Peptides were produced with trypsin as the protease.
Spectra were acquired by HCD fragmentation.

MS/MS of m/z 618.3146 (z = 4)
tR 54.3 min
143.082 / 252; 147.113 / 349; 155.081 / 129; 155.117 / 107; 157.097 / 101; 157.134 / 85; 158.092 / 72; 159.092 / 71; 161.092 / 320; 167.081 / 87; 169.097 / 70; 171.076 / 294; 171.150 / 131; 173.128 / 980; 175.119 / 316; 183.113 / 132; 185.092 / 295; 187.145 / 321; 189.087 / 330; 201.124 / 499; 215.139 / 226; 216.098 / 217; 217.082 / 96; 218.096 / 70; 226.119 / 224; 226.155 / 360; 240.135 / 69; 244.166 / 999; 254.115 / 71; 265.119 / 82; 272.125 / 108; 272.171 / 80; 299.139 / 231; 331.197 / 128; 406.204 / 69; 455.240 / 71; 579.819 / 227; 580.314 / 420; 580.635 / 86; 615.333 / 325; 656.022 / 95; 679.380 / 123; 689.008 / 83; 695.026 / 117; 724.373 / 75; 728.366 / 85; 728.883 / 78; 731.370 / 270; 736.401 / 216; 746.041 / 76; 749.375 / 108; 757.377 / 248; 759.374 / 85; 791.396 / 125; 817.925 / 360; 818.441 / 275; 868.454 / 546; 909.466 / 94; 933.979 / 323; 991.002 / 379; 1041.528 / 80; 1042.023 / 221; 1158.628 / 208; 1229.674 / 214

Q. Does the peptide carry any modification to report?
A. Nope.

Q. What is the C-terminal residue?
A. That is lysine (K).

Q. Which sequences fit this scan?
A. VTSTTNMTYNKAPRPFGSVSSPK
ID confidence: 0.99
Also possible: n/a

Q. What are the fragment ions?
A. y1 (147.113), y3-18(2+) (157.097), internal-TS-28 (161.092), internal-SP-18 (167.081), internal-AP (169.097), internal-TS-18 (171.076), a2 (173.128), b2-18 (183.113), internal-SP (185.092), internal-TS (189.087), b2 (201.124), internal-TN (216.098), y2-18 (226.155), y2 (244.166), internal-SSP-18 (254.115), internal-TY (265.119), internal-SSP (272.125), y3 (331.197), y11(2+) (579.819), y12(2+) (615.333), y13(2+) (679.380), y20(3+) (728.366), y14(2+) (736.401), y21(3+) (757.377), y8-17 (791.396), y15(2+) (817.925), y16(2+) (868.454), b17(2+) (933.979), y18(2+) (991.002), y19(2+) (1041.528), y11 (1158.628), y12 (1229.674)

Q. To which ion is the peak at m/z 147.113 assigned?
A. m/z 147.113 is due to y1, that is, the last residue (K), charge 1+.

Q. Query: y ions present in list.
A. y1, y2, y3, y11, y12, y13, y14, y15, y16, y18, y19, y20 and y21.

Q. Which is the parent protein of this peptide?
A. PDZ and LIM domain 5 (PDLIM5, A0A3Q2I803), residues 117 to 139.